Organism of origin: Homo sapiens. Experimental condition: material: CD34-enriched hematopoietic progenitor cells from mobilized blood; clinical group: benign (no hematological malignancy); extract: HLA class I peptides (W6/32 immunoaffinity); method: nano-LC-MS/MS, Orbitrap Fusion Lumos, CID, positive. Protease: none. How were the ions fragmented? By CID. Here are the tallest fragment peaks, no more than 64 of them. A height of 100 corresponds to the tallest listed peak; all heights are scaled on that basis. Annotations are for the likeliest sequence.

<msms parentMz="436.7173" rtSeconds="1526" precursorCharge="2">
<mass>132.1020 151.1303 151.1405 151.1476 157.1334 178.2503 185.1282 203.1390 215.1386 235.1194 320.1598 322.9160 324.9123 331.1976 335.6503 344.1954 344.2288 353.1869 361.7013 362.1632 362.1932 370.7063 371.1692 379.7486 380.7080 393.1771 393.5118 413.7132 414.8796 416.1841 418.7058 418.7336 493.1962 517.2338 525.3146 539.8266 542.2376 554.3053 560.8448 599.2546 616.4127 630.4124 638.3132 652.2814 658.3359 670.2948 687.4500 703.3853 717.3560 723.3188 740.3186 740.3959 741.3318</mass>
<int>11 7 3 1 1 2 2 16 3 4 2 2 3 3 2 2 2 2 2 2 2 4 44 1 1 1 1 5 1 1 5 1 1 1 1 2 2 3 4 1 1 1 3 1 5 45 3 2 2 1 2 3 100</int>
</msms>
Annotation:
132.1020 → y1
185.1282 → y2-H2O
203.1390 → y2
235.1194 → b2
331.1976 → y4
335.6503 → b7^2+
362.1632 → b8-H2O^2+
371.1692 → b8^2+
542.2376 → b5
599.2546 → b6
638.3132 → y7
652.2814 → b7-H2O
670.2948 → b7
717.3560 → y8-H2O
723.3188 → b8-H2O
741.3318 → b8
Hits:
1) HPSGYGAAL 0.99
Elemental formula: C39H57N11O12
Calculated mass: 871.4188 Da
Precursor error: +1.4 ppm
Intensity explained: 74%
Backbone bonds with an ion: 5 of 8
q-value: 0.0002
Protein: Nuclear factor of activated T-cells, cytoplasmic 1 (NFATC1, O95644)
Observed mass: 871.420 Da
Stretches of unproven order: H1-P2, S3-Y5